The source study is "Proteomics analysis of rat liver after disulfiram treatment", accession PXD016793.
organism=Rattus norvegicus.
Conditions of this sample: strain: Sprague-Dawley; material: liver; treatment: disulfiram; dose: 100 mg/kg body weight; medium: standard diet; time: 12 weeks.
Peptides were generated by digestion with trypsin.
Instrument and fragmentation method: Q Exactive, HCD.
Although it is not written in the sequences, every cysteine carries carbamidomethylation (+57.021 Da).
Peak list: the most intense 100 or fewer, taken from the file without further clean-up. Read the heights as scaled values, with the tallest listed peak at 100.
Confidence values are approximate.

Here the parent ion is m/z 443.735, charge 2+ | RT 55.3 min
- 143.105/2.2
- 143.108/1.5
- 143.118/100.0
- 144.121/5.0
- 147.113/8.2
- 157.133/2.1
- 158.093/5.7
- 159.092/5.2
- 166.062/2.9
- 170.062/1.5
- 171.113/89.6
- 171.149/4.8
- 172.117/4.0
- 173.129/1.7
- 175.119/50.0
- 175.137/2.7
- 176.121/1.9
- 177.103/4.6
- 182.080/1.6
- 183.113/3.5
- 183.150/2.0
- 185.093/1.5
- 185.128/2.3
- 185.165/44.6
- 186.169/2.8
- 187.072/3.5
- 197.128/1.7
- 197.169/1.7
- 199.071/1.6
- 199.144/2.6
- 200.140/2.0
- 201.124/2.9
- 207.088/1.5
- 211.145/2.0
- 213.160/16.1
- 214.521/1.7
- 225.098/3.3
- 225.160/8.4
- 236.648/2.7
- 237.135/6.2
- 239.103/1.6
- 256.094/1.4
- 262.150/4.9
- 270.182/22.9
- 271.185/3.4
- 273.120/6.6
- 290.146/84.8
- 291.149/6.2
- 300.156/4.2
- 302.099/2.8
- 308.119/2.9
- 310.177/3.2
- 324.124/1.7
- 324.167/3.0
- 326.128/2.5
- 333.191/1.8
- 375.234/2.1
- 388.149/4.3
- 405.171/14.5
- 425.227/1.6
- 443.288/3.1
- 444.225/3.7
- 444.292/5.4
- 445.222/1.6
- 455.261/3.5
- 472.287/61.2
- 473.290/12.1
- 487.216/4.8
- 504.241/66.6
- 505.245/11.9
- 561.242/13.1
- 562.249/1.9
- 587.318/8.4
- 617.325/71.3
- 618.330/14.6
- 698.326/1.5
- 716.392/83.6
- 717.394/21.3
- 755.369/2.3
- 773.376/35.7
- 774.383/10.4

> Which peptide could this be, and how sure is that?
LGEDPLSR (99%)

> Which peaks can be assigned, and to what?
a2 = 143.118, b2 = 171.113, y4 = 472.287, y1 = 175.119, y7 = 773.376, y4 13C = 473.290, y7 13C = 774.383, y5 = 587.318, y1-NH3 = 158.093, a2 13C = 144.121, y2 = 262.150, b3 = 300.156, b2 13C = 172.117, y4-NH3 = 455.261, int. GE = 187.072, int. LS-H2O = 183.113, int. LS = 201.124, int. GED = 302.099, y4 2+ = 236.648, y7-H2O = 755.369, y3 = 375.234, int. PL = 211.145, int. PL-CO = 183.150, y1 13C = 176.121, int. LS-CO = 173.129

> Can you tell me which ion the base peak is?
That's a2 at m/z 143.118, in other words the first 2 residues (LG), charge 1+, minus CO.